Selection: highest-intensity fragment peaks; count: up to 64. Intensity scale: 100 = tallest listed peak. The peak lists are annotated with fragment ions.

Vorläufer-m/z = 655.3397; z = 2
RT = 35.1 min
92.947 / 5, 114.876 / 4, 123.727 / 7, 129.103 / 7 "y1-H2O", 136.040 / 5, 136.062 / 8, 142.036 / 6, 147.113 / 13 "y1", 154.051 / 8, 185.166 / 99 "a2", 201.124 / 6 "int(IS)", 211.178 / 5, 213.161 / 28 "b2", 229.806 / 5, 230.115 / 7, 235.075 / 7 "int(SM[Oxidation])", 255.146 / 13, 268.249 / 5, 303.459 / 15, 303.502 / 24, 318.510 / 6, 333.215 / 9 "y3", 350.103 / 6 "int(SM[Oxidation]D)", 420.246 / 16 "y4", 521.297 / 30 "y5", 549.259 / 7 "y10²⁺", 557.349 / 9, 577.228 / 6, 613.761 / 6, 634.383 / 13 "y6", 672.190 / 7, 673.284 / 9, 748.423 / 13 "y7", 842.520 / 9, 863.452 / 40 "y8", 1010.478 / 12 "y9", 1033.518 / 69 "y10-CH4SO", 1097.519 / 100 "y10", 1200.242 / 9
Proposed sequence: VISM[Oxidation]DNITSSVK (confident)
Modified residues: oxidation on M4 | Formula: C54H96N14O21S | Cleavages seen: 9 of 11 | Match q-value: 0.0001 | Neutral mass: 1308.665 Da | Order not shown by the fragments: V1-I2, S10-V11

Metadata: Sample from Drosophila melanogaster. Sample conditions: material: cultured cells; medium: Schneider's Drosophila medium; time: 48 h. Proteins were cut into peptides with trypsin. Acquisition: HCD on Q Exactive HF.